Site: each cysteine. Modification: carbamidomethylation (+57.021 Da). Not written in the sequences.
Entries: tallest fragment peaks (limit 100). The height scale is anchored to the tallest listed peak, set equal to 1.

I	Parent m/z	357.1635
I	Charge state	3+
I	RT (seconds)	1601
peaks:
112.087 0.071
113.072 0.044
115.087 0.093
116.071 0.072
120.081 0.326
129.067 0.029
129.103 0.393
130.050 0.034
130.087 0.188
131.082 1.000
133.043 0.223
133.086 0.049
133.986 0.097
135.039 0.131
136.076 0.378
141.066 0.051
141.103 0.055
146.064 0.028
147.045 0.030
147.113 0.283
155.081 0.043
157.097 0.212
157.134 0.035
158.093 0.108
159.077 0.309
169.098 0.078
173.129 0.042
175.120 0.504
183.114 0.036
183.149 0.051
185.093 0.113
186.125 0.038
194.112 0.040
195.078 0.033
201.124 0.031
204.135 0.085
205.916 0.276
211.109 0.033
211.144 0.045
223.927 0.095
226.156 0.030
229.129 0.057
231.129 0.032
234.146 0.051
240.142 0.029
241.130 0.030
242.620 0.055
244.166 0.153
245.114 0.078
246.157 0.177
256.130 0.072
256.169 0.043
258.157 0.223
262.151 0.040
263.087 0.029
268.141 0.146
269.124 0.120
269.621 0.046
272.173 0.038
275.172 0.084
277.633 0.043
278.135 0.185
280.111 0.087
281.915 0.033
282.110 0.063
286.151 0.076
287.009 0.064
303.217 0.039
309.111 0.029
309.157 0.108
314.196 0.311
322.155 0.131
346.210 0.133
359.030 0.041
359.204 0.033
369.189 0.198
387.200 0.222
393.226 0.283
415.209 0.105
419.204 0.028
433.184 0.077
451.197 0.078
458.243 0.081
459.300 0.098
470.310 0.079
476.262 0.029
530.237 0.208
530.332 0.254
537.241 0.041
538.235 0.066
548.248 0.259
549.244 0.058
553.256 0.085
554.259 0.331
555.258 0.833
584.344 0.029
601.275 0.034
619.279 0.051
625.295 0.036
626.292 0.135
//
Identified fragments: 175.120 -> y1 | 322.155 -> y2 | 451.197 -> y3 | 286.151 -> b2 | 548.248 -> b4 | 619.279 -> b5 | 158.093 -> y1-NH3 | 387.200 -> y3-CH4SO | 433.184 -> y3-H2O | 268.141 -> b2-H2O | 269.124 -> b2-NH3 | 415.209 -> b3-H2O | 530.237 -> b4-H2O | 601.275 -> b5-H2O | 258.157 -> a2 | 112.087 -> imm R-NH3 | 120.081 -> imm F
ID: ERFDAEM(ox)R
Match confidence: confident
Modifications: oxidation on M7; Theoretical neutral mass: 1068.4658 Da; Backbone bonds with an ion: 5 of 7; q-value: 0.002; Observed mass: 1068.469 Da; Stretches of unproven order: E1-R2, F3-D4

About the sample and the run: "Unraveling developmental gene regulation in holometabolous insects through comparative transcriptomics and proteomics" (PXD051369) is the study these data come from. Taxon: Bombyx mori. Recorded for this sample: material: whole animal; time: pupa, day 3 post-pupation; stage: pupa. Proteins were digested with trypsin. Mass spectrometer: Orbitrap Exploris 480. Fragmentation method: HCD.